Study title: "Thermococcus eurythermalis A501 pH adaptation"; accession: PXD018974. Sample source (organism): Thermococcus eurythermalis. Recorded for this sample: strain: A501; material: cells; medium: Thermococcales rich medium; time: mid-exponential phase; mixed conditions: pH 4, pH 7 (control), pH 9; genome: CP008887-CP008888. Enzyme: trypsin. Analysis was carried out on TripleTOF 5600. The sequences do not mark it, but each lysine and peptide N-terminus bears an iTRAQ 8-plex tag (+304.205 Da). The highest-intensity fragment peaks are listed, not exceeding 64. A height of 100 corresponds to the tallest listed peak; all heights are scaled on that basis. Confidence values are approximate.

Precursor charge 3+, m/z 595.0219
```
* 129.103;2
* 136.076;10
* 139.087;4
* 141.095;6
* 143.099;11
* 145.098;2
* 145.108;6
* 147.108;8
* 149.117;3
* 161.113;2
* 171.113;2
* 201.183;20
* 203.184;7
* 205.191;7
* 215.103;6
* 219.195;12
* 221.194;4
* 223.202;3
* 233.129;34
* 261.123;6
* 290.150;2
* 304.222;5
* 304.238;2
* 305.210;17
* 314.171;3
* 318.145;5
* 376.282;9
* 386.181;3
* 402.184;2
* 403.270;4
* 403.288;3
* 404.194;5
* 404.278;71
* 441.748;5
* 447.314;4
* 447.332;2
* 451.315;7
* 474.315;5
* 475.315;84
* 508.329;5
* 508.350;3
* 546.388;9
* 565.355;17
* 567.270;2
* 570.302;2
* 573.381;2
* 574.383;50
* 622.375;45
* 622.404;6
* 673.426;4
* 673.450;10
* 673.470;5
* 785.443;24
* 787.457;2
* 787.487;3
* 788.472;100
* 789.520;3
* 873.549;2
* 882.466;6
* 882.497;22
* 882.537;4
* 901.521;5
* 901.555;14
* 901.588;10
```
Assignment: VAVVDLPYGGGK, firm
Modified residues: only the fixed ones
Molecular formula: C68[13C]14H135N19[15N]2O22
Precursor neutral mass: 1782.044 Da
Order not shown by the fragments: none
Matched peaks:
```
* 129.103;2 = ?
* 136.076;10 = imm(Y)
* 139.087;4 = ?
* 141.095;6 = ?
* 143.099;11 = ?
* 145.098;2 = ?
* 145.108;6 = ?
* 147.108;8 = ?
* 149.117;3 = ?
* 161.113;2 = ?
* 171.113;2 = AV internal
* 201.183;20 = ?
* 203.184;7 = ?
* 205.191;7 = ?
* 215.103;6 = VD internal
* 219.195;12 = ?
* 221.194;4 = ?
* 223.202;3 = ?
* 233.129;34 = PY-CO internal
* 261.123;6 = PY internal
* 290.150;2 = ?
* 304.222;5 = ?
* 304.238;2 = ?
* 305.210;17 = intact tag
* 314.171;3 = VVD internal
* 318.145;5 = PYG internal
* 376.282;9 = a1
* 386.181;3 = ?
* 402.184;2 = ?
* 403.270;4 = ?
* 403.288;3 = ?
* 404.194;5 = ?
* 404.278;71 = b1
* 441.748;5 = y6 2+
* 447.314;4 = a2
* 447.332;2 = ?
* 451.315;7 = y1
* 474.315;5 = ?
* 475.315;84 = b2
* 508.329;5 = y2
* 508.350;3 = ?
* 546.388;9 = a3
* 565.355;17 = y3
* 567.270;2 = ?
* 570.302;2 = ?
* 573.381;2 = ?
* 574.383;50 = b3
* 622.375;45 = y4
* 622.404;6 = ?
* 673.426;4 = ?
* 673.450;10 = b4
* 673.470;5 = ?
* 785.443;24 = y5
* 787.457;2 = ?
* 787.487;3 = ?
* 788.472;100 = b5
* 789.520;3 = ?
* 873.549;2 = ?
* 882.466;6 = ?
* 882.497;22 = y6
* 882.537;4 = ?
* 901.521;5 = ?
* 901.555;14 = b6
* 901.588;10 = ?
```